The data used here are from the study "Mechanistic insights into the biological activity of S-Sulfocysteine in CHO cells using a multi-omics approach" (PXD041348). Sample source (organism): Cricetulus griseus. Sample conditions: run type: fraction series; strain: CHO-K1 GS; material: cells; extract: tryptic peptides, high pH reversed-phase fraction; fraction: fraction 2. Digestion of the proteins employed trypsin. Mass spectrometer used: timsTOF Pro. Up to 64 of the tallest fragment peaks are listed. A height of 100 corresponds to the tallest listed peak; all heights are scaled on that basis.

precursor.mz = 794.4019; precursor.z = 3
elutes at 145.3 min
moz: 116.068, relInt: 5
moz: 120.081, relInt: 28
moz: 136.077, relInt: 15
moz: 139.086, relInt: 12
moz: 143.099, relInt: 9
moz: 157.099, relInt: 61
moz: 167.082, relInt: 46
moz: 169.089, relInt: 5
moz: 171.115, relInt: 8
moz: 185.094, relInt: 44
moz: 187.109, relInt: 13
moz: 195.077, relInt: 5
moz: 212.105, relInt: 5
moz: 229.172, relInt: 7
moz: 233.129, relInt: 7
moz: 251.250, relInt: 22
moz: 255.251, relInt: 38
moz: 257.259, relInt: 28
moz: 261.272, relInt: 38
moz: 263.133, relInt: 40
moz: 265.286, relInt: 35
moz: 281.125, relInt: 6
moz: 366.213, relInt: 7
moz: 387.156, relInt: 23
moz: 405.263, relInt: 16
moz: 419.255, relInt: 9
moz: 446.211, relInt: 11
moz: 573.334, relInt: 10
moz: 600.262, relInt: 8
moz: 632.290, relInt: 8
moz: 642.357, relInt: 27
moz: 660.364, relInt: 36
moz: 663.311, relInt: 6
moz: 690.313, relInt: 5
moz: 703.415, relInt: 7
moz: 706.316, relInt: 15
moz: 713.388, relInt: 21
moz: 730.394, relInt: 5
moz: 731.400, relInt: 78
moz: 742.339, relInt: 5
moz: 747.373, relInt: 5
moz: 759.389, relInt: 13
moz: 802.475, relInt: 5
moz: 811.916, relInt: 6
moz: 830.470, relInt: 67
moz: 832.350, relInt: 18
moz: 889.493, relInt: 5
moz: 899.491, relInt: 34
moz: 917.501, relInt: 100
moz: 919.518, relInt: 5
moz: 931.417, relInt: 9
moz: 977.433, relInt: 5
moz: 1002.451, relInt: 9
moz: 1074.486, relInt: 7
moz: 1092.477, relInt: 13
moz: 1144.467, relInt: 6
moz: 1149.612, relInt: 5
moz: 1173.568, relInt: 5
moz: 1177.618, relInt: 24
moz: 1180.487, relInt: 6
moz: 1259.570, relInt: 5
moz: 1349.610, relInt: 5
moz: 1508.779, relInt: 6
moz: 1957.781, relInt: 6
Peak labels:
mz,ion
917.501,b8
731.400,b6
830.470,b7
157.099,int(SP-CO)
167.082,int(SP-H2O)
185.094,int(SP)
660.364,b5
899.491,b8-H2O
120.081,imm. F
642.357,b5-H2O
1177.618,b10
713.388,b6-H2O
136.077,imm. Y
706.316,int(PYPSFN)
187.109,int(VS)
759.389,y8
573.334,b4
419.255,b2
1508.779,b13
212.105,int(NP)
802.475,a7
ID: [+304.2071]-GGPGSAVSPYPSFNPSSDVAAL (probable)
Mods: a TMTpro tag on the N-terminus
Chemical formula: C100[13C]7H162N24[15N]2O35
Monoisotopic mass: 2380.1871 Da
Mass error: -1.4 ppm
Explained intensity: 57%
Bonds covered: 9 of 21